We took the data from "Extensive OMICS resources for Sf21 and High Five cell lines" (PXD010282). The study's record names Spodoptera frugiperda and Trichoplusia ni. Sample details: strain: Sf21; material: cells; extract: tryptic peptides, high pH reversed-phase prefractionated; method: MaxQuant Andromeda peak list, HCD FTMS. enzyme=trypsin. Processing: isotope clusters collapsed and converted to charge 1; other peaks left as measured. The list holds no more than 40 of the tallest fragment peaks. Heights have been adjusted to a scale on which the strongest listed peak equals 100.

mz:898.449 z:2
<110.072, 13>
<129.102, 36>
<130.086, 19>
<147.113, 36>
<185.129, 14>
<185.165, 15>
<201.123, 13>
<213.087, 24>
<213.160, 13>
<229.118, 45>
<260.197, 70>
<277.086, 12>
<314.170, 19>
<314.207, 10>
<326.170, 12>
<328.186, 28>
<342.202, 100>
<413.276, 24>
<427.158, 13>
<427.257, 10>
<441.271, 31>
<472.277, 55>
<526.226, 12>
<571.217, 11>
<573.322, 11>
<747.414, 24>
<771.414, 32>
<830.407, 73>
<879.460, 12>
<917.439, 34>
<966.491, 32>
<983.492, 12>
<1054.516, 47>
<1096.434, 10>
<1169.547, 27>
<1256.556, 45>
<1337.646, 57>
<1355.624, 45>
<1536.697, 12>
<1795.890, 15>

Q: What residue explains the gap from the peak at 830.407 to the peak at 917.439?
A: Delta = 87.032; match: serine (S) (residue mass 87.032).

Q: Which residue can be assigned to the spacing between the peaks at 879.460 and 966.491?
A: Spacing 87.031 -> serine (S), residue mass 87.032.

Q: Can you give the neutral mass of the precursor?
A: Result 1794.883 Da; calc: (m/z − 1.00728) × 2.

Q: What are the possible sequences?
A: LDLVVSDHSPC[+57.0215]TPDLK
Confidence: high, 99%

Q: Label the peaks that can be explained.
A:
y(1) +K: 147.11
y(2) +L: 260.20
y(4) +PD: 472.28
y(5) +T: 573.32
y(7) +PC[+57.0215]: 830.41
y(8) +S: 917.44
y(11) +SDH: 1256.56
y(12) +V: 1355.62
b(2) +LD: 229.12
b(3) +L: 342.20
b(4) +V: 441.27
b(8): 879.46
b(9) +S: 966.49
b(14): 1536.70
y(1)-H2O: 129.10
y(1)-NH3: 130.09
a(2): 201.12
a(3): 314.21
a(4): 413.28
parent: 1795.89
internal LV-CO: 185.17
internal PD: 213.09
internal LV: 213.16
internal PDL: 326.17
internal DLV: 328.19
internal SDHS: 427.16
internal DLVV: 427.26
internal PC[+57.0215]TPD: 571.22
immonium H: 110.07

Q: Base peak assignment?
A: Identity of m/z 342.202: b(3) - the first 3 residues (LDL), charge 1+.

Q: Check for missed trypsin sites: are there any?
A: The peptide contains none.

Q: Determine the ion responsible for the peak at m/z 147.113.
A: That's y(1) at m/z 147.113, in other words the last residue (K), charge 1+.